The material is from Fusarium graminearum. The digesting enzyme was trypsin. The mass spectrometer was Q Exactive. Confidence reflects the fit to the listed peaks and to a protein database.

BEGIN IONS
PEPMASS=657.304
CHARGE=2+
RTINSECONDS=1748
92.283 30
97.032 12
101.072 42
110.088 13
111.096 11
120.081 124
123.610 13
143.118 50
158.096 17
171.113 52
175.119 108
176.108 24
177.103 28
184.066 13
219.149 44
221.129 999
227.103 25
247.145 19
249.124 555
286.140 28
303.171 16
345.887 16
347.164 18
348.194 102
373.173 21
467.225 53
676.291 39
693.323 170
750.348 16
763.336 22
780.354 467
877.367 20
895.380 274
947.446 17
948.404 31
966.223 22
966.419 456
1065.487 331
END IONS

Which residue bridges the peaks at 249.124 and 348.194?
With a residue mass of 99.068, valine (V) matches the gap of 99.070.

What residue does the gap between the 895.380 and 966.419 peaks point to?
The two peaks differ by 71.039; this matches alanine (A), residue mass 71.037.

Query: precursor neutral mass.
M = (m/z − 1.00728) × 2 = 1312.593 Da.

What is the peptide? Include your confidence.
TFVADSPEYER
Match confidence: 99%

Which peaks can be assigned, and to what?
| m/z | ion |
|---|---|
| 120.081 | immonium F |
| 143.118 | internal-VA-CO |
| 158.096 | y1-NH3 |
| 171.113 | internal-VA |
| 175.119 | y1 |
| 219.149 | internal-FV-CO |
| 221.129 | a2 |
| 227.103 | internal-PE |
| 247.145 | internal-FV |
| 249.124 | b2 |
| 286.140 | internal-VAD |
| 347.164 | y5++ |
| 348.194 | b3 |
| 373.173 | internal-VADS |
| 467.225 | y3 |
| 676.291 | y5-NH3 |
| 693.323 | y5 |
| 780.354 | y6 |
| 877.367 | y7-H2O |
| 895.380 | y7 |
| 948.404 | y8-H2O |
| 966.419 | y8 |
| 1065.487 | y9 |

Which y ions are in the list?
y1, y3, y5, y6, y7, y8 and y9.

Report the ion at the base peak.
mz=221.129; ion=a2; description=the first 2 residues (TF), charge 1+, minus CO

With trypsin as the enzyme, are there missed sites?
None present.

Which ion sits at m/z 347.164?
Ion y5++ is the peak at m/z 347.164: the last 5 residues (PEYER), charge 2+.